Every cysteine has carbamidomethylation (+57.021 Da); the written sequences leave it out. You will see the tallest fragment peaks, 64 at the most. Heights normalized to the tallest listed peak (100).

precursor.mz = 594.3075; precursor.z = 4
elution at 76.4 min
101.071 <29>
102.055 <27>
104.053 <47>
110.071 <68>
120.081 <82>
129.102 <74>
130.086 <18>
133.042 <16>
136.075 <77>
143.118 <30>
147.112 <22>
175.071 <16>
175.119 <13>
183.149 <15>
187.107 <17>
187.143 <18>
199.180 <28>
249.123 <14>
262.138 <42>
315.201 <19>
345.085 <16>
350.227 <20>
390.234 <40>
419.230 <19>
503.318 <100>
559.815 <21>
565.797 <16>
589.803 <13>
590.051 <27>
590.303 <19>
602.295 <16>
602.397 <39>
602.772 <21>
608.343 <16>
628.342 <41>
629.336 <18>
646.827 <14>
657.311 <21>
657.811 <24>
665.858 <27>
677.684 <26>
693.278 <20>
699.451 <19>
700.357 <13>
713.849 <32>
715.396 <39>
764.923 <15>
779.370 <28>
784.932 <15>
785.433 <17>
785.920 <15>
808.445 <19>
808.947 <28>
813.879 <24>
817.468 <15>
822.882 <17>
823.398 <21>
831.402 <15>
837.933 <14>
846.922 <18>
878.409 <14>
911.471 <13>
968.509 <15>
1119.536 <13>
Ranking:
1. DSCKTTIEAIHGLMSQVIKDK (secure)
PTMs: only the fixed ones; Formula: C100H172N28O34S2; Precursor error: -1.0 ppm; Bonds covered: 13 of 20; From protein: COP9 signalosome complex subunit 5 (COPS5, Q92905); Residues: 306-326; Taxon: Homo sapiens; Residues whose order the peaks leave open: D1-T6, E8-I10
Fragment matches: 147.112 -> y1; 262.138 -> y2; 390.234 -> y3; 503.318 -> y4; 602.397 -> y5; 817.468 -> y7; 559.815 -> y10++; 628.342 -> y11++; 419.230 -> y11+++; 784.932 -> y14++; 693.278 -> b6; 1119.536 -> b10; 657.311 -> b12++; 713.849 -> b13++; 779.370 -> b14++; 822.882 -> b15++; 129.102 -> y1-H2O; 130.086 -> y1-NH3; 187.107 -> y3-NH3++; 345.085 -> b3-H2O; 813.879 -> b15-H2O++; 878.409 -> b16-NH3++; 175.071 -> a2; 589.803 -> parent-H2O++++; 590.051 -> parent-NH3++++; 101.071 -> Imm-Q; 102.055 -> Imm-E; 104.053 -> Imm-M; 110.071 -> Imm-H; 133.042 -> Imm-C(cam); 590.303 -> parent-NH3++++ M+1; 657.811 -> b12++ M+1; 785.433 -> y14++ M+1

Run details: Sample source (organism): Homo sapiens. The sample: extract: whole proteome; method: triplex SILAC (light/medium/heavy), basic reversed-phase fractionation, Q Exactive; silac mix: light lenalidomide 1 uM, medium lenalidomide 10 uM, heavy DMSO; fraction: 07. Enzyme: trypsin. Fragmentation = HCD.